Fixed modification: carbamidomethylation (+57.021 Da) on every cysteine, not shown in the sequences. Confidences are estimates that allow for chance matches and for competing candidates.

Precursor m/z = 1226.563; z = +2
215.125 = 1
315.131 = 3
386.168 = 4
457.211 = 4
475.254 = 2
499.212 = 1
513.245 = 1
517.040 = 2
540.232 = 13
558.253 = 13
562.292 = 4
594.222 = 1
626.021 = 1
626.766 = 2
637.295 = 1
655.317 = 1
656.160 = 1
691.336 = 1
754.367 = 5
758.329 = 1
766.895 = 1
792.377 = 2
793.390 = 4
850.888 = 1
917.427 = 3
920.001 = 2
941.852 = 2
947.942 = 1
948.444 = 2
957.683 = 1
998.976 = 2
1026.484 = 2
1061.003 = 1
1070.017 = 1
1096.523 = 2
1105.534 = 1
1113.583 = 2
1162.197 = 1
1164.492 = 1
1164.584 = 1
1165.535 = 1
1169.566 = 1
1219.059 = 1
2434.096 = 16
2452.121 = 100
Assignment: DQAAATPVYEEIEGWTESTAGAR
ID confidence: secure
Other contenders: none
Modified residues: none
Monoisotopic mass: 2451.1190 Da
Cleavages seen: 11 of 22
Taxon: Caulobacter vibrioides
Order taken from the database: D1-A3, E10-W15, T19-R23
Annotated peaks:
m/z 315.131: b3
m/z 386.168: b4
m/z 457.211: b5
m/z 475.254: y5
m/z 540.232: b6-H2O
m/z 558.253: b6
m/z 562.292: y6
m/z 637.295: b7-H2O
m/z 655.317: b7
m/z 691.336: y7
m/z 754.367: b8
m/z 792.377: y8
m/z 917.427: b9
m/z 947.942: y17²⁺
m/z 948.444: y17²⁺ 13C
m/z 1061.003: y20-NH3²⁺
m/z 1096.523: y21-NH3²⁺
m/z 2452.121: precursor

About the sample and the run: Sample organism: Caulobacter vibrioides NA1000. The sample: strain: NA1000; medium: PYE. Cleaved with trypsin. The measurements were made on timsTOF Pro.